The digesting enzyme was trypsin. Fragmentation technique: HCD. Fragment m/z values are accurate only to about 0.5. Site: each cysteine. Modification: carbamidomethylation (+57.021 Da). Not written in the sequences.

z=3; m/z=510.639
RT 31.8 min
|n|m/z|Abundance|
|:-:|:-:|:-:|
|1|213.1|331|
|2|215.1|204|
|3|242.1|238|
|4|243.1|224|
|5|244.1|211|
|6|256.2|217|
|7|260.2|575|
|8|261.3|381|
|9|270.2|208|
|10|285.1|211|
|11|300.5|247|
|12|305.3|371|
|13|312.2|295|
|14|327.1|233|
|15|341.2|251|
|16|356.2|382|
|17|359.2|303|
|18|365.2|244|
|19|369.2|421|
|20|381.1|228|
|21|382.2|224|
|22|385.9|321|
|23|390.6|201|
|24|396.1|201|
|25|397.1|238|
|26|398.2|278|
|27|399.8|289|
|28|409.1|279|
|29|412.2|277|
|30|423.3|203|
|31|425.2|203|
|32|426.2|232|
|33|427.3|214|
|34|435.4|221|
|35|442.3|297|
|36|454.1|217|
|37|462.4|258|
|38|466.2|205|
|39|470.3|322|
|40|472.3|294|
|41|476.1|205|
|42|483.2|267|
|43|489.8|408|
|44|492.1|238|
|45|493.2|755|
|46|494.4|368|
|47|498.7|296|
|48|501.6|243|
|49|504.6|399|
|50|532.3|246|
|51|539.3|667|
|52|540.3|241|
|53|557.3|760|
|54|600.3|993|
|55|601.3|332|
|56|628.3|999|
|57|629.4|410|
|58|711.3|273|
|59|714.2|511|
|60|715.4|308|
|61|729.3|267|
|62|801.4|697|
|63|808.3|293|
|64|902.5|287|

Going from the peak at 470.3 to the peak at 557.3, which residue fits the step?
For a gap of 87.0, the match is serine (S), with residue mass 87.0.

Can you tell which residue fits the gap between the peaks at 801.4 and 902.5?
The gap comes to 101.1. The residue that fits is threonine (T), residue mass 101.0.

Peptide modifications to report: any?
No.

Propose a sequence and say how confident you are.
RVITSATSNGALVLK (prob. 99%)

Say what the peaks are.
628.3 b6 | 600.3 y6 | 557.3 b5 | 801.4 y8 | 539.3 b5-H2O | 260.2 y2 | 714.2 y7 | 369.2 b3 | 629.4 b6 iso1 | 504.6 p-H2O+++ | 601.3 y6 iso1 | 470.3 b4 | 715.4 y7 iso1 | 359.2 y3 | 472.3 y4 | 399.8 b8-H2O++ | 902.5 y9 | 729.3 b7 | 341.2 a3 or y3-H2O | 365.2 b7++ | 242.1 y2-H2O | 256.2 b2 | 466.2 b9++

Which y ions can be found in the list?
y2, y3, y4, y6, y7, y8 and y9.

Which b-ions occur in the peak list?
b2, b3, b4, b5, b6, b7 and b9.

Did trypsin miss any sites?
Cleavage did not occur after R1; the total is 1.